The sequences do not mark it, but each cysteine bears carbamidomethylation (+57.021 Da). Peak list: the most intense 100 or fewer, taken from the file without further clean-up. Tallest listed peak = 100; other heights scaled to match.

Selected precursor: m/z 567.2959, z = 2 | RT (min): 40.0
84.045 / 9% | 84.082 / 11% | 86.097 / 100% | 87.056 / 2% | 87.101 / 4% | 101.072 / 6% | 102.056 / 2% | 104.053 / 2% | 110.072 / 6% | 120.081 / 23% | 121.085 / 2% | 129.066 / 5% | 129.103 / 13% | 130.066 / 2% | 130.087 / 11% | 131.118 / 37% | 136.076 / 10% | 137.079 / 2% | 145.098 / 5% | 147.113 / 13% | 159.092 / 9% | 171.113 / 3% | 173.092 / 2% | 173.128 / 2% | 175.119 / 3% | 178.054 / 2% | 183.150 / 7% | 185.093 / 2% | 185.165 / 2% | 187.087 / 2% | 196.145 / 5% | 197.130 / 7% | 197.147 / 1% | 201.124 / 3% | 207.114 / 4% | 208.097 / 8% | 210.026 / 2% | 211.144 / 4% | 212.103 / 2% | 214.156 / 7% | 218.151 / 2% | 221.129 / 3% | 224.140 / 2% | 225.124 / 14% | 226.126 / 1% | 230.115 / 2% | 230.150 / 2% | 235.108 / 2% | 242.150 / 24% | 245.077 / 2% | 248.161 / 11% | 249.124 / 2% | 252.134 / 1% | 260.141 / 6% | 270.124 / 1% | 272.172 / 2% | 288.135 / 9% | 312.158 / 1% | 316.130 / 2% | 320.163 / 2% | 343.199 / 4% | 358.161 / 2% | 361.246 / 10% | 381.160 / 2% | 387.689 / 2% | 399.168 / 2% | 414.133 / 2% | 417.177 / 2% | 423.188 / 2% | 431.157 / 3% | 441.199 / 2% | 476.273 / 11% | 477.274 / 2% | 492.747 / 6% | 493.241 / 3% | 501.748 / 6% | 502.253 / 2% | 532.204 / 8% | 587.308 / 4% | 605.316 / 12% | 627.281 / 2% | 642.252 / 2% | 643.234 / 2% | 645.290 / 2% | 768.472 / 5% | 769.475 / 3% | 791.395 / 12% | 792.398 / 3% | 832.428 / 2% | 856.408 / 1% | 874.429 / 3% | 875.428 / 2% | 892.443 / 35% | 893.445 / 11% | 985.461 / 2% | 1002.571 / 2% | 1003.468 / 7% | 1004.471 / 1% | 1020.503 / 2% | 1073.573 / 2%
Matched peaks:
y1+ +K 147.113
y2+ +T 248.161
y3+ +L 361.246
y4+ +D 476.273
y5+ +E 605.316
y6+ +W 791.395
y7+ +T 892.443
y8+ +Q 1020.503
b2+ +LQ 242.150
b3+ +T 343.199
y1-H2O+ 129.103
y1-NH3+ 130.087
y2-H2O+ 230.150
y5-H2O+ 587.308
y6-NH3++ 387.689
y7-H2O+ 874.429
y8-NH3+ 1003.468
y8-H2O++ 501.748
b2-H2O+ 224.140
b2-NH3+ 225.124
a2+ 214.156
int(QT-H2O) 212.103
int(QT) 230.115
int(ED) 245.077
int(TW-CO) 260.141
int(TW-H2O) 270.124
int(TW) 288.135
int(WE) 316.130
int(EDL) 358.161
int(TWE-H2O) 399.168
int(TWE) 417.177
int(WED) 431.157
int(TWED) 532.204
immonium E-H2O 84.045
immonium K-NH3 84.082
immonium L/I 86.097
immonium Q 101.072
immonium E 102.056
immonium W 159.092
immonium L/I isotope 87.101
b2-NH3+ isotope 226.126
y4+ isotope 477.274
y8-H2O++ isotope 502.253
y6+ isotope 792.398
y7-H2O+ isotope 875.428
y7+ isotope 893.445
y8-NH3+ isotope 1004.471
Suggested sequence: LQTWEDLTK
ID confidence: 0.99
Mods: none
Formula: C51H80N12O17
Error: +0.7 ppm
Bond coverage: 8 of 8
Protein match: t-SNARE coiled-coil homology domain-containing protein (FUG_LOCUS474713, A0A2H3HG24)
Protein's organism: Gibberella zeae
Neutral mass: 1132.577 Da
Stretches of unproven order: none

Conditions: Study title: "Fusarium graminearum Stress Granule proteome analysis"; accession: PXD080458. The biological material was derived from Fusarium graminearum. Sample conditions: extract: stress granule-enriched fraction. The proteins were cleaved with trypsin. The instrument used was Q Exactive.